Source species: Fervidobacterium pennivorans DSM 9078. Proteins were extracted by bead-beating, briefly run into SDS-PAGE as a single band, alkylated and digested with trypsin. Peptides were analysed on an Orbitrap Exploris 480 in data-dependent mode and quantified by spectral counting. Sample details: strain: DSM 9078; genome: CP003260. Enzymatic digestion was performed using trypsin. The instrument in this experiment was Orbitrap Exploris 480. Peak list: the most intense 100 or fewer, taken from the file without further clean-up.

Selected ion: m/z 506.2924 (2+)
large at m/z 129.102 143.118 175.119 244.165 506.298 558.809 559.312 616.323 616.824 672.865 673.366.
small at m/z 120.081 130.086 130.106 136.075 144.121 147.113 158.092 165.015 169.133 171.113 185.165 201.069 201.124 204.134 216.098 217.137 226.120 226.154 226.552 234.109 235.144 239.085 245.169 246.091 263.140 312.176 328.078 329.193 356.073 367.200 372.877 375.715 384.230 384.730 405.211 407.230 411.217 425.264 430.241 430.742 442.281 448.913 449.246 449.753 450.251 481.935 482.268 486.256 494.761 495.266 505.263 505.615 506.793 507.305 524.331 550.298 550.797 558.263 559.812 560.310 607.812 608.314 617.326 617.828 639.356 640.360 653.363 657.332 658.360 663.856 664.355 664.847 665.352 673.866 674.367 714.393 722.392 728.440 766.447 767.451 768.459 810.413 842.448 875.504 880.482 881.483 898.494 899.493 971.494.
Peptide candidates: {"IMKDVLHR": "99%"}
Mods: none
Formula: C44H78N14O11S
Intensity explained: 14%
Cleavages seen: 7 of 7
Protein's organism: Fervidobacterium pennivorans
Observed mass: 1010.570 Da
Order taken from the database: none
Peak annotations: {"158.092": "y_1-NH3+", "175.119": "y_1+", "217.137": "a_2+", "312.176": "y_2+", "375.715": "y_6-NH3++", "384.230": "y_6++", "384.730": "y_6++ M+1", "425.264": "y_3+", "524.331": "y_4+", "639.356": "y_5+", "640.360": "y_5+ M+1", "767.451": "y_6+", "768.459": "y_6+ M+1", "880.482": "y_7-H2O+", "881.483": "y_7-H2O+ M+1", "898.494": "y_7+", "899.493": "y_7+ M+1"}